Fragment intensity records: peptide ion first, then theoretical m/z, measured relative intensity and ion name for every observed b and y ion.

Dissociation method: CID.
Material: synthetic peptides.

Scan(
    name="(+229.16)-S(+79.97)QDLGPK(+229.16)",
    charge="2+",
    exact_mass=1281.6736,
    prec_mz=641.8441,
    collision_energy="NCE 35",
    msms=[(322.221,1,"y4++"),(376.276,32,"y1+"),(397.169,25,"b1+"),(443.763,2,"y6++"),(473.328,100,"y2+"),(525.227,12,"b2+"),(530.350,95,"y3+"),(643.434,16,"y4+"),(753.338,54,"b4+"),(758.461,21,"y5+"),(810.360,34,"b5+"),(886.520,34,"y6+"),(907.412,3,"b6+")]
)

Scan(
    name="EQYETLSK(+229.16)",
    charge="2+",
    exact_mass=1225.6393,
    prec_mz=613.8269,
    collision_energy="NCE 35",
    msms=[(258.108,6,"b2+"),(339.223,2,"y4++"),(376.276,77,"y1+"),(421.172,5,"b3+"),(463.308,100,"y2+"),(485.276,12,"y6++"),(549.306,14,"y7++"),(550.214,16,"b4+"),(576.392,23,"y3+"),(651.262,4,"b5+"),(677.440,19,"y4+"),(764.346,18,"b6+"),(806.482,11,"y5+"),(851.378,17,"b7+"),(969.545,11,"y6+"),(1097.604,2,"y7+")]
)

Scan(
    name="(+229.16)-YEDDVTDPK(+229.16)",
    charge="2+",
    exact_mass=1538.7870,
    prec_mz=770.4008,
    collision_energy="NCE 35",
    msms=[(376.276,4,"y1+"),(393.234,1,"b1+"),(473.328,89,"y2+"),(522.276,2,"b2+"),(637.303,10,"b3+"),(689.403,1,"y4+"),(752.330,11,"b4+"),(788.472,3,"y5+"),(851.398,3,"b5+"),(903.498,5,"y6+"),(952.446,2,"b6+"),(1018.525,1,"y7+"),(1067.473,100,"b7+")]
)

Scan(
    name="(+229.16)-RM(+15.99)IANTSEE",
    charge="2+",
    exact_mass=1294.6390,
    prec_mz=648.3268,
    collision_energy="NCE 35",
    msms=[(277.103,1,"y2+"),(359.218,2,"b4++"),(364.135,3,"y3+"),(386.271,3,"b1+"),(416.239,7,"b5++"),(465.183,4,"y4+"),(466.763,11,"b6++"),(510.279,16,"b7++"),(533.307,9,"b2+"),(574.800,100,"b8++"),(579.226,4,"y5+"),(717.428,9,"b4+"),(763.347,1,"y7+"),(831.471,4,"b5+"),(932.518,5,"b6+"),(1019.551,3,"b7+"),(1148.593,2,"b8+")]
)